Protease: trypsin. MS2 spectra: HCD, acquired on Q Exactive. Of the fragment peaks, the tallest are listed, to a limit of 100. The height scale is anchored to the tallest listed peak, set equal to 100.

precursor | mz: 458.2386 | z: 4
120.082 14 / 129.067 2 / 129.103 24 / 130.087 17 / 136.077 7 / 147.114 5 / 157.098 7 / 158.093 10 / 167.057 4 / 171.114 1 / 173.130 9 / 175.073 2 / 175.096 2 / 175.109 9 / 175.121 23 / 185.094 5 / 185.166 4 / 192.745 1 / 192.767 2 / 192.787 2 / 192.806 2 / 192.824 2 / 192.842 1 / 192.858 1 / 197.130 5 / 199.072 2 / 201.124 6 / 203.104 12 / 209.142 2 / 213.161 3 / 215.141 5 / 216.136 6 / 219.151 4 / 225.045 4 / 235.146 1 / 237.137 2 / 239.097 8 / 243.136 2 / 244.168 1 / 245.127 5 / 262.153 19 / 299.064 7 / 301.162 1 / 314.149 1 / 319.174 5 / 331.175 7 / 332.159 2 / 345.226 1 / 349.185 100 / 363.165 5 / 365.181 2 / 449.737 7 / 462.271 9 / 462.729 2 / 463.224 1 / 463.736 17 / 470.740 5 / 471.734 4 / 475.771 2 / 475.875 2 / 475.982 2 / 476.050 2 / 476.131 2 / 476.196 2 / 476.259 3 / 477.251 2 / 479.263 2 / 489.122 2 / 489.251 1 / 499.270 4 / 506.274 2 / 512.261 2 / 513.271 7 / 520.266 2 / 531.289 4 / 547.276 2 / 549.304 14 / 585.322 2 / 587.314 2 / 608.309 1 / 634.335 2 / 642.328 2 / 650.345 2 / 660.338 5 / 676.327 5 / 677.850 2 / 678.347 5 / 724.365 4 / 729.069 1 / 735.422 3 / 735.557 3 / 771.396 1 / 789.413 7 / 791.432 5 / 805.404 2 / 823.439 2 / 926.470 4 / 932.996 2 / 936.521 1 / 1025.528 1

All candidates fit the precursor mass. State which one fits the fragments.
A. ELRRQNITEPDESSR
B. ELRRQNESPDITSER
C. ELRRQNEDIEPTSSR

Answer: C

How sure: 99%
Ions assigned: 158.093 [y1-NH3]; 175.096 [y3^2+]; 175.121 [y1]; 215.141 [a2]; 243.136 [b2]; 245.127 [y2-NH3]; 262.153 [y2]; 331.175 [y3-H2O]; 332.159 [y3-NH3]; 349.185 [y3]; 463.736 [b7^2+]; 512.261 [b8-H2O^2+]; 547.276 [y5]; 642.328 [b10^2+]; 676.327 [y6]; 771.396 [y7-H2O]; 789.413 [y7]; 926.470 [b7]